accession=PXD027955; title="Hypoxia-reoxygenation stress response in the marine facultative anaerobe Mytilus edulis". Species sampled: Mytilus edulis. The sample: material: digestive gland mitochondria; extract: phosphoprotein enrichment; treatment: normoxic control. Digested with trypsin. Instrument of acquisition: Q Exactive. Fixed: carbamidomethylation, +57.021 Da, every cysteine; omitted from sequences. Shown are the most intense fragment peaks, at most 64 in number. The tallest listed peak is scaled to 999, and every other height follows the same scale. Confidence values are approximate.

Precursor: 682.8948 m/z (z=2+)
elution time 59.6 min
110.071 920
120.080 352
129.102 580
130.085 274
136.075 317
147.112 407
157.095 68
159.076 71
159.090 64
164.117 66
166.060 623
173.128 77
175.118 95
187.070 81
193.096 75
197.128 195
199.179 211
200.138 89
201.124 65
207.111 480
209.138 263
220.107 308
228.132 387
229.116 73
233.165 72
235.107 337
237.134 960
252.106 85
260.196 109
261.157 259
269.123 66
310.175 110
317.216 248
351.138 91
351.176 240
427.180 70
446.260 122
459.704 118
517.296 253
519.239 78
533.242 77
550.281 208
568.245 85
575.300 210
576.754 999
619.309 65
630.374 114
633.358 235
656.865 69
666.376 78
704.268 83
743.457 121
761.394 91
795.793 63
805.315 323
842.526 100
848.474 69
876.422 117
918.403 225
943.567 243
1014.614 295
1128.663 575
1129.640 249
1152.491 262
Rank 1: VHNATVILAEGLK (99%)
Calculated monoisotopic mass: 1363.7823 Da
Precursor error: -5.3 ppm
From protein: Glycine cleavage system P protein (MEDL_18607, A0A8S3R8L1)
Residues whose order the peaks leave open: none
Interpreted peaks: b2+ 237.134 | immonium H 110.071 | y1-H2O+ 129.102 | y11+ 1128.663 | y1+ 147.112 | y10+ 1014.614 | y1-NH3+ 130.085 | a2+ 209.138 | y5+ 517.296 | y3+ 317.216 | y9+ 943.567 | b3+ 351.176 | y12++ 633.358 | y4+ 446.260 | y7+ 743.457 | y6+ 630.374 | y2+ 260.196 | y8+ 842.526